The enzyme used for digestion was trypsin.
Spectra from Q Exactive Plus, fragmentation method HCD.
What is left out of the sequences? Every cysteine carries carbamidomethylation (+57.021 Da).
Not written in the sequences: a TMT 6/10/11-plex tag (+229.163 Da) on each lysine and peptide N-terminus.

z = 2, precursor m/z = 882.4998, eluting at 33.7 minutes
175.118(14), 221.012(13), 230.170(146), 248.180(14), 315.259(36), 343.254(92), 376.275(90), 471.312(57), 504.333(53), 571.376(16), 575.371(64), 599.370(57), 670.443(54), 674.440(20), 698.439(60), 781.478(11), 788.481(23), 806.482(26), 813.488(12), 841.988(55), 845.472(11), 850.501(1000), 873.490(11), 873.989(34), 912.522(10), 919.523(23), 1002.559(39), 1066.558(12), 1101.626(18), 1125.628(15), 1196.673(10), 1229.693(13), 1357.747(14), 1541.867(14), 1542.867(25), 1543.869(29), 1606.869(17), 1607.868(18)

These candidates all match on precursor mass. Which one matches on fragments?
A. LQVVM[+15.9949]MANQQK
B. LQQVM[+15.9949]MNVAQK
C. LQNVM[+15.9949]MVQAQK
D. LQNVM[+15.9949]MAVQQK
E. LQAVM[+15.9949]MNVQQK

LQQVM[+15.9949]MNVAQK, listed as B.

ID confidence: secure, 99%
Fragment matches:
m/z 850.50: p-CH4SO++
m/z 230.17: tag ion
m/z 343.25: b1
m/z 376.28: y1
m/z 575.37: y3
m/z 698.44: b4
m/z 599.37: b3
m/z 471.31: b2
m/z 670.44: a4
m/z 504.33: y2
m/z 1002.56: y7-CH4SO
m/z 315.26: a1
m/z 873.99: p-NH3++
m/z 919.52: y6
m/z 788.48: y5
m/z 674.44: y4
m/z 1101.63: y8-CH4SO
m/z 571.38: a3
m/z 1125.63: b8-CH4SO
m/z 1357.75: y10-CH4SO
m/z 1229.69: y9-CH4SO
m/z 1066.56: y7
m/z 781.48: b5-CH4SO
m/z 873.49: p-H2O++
m/z 845.47: b5